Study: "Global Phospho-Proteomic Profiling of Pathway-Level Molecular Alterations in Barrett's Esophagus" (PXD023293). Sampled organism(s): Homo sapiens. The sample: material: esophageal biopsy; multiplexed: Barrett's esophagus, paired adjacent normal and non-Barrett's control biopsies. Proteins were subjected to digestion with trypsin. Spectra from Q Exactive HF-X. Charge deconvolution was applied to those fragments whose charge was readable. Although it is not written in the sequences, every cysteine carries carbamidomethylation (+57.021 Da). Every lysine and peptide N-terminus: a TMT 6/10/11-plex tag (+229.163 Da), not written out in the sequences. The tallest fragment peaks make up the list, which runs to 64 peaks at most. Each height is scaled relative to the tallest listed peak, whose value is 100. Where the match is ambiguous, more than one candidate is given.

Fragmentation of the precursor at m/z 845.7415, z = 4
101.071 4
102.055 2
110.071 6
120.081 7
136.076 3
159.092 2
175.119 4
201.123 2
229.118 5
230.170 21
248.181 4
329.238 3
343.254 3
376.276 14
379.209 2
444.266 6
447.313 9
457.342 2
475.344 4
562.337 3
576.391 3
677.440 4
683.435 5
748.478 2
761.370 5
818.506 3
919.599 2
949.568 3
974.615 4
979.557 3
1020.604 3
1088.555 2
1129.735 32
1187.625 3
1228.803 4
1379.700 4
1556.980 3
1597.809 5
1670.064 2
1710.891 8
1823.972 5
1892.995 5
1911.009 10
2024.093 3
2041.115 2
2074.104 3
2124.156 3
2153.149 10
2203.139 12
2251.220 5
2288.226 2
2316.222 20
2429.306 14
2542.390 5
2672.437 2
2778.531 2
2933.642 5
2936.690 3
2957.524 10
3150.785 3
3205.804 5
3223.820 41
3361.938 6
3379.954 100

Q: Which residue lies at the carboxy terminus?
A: It is lysine (K).

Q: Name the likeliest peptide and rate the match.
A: VDFTLSSERDFALLSLQVPLKDAK
Assignment confidence: almost certain, 99%

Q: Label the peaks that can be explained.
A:
precursor: 3379.954
y6: 1129.735
intact tag: 230.170
y1: 376.276
b15: 1911.009
y2: 447.313
b13: 1710.891
F immonium: 120.081
b2: 444.266
b22: 2933.642
b12: 1597.809
b15-H2O: 1892.995
b14: 1823.972
b18: 2251.220
Q immonium: 101.071
b10: 1379.700
y7: 1228.803
y10: 1556.980
b16: 2024.093
y22: 2936.690
y3: 562.337
b1: 329.238
E immonium: 102.055
y4: 919.599
y11: 1670.064

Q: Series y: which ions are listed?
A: y1, y2, y3, y4, y6, y7, y10, y11 and y22.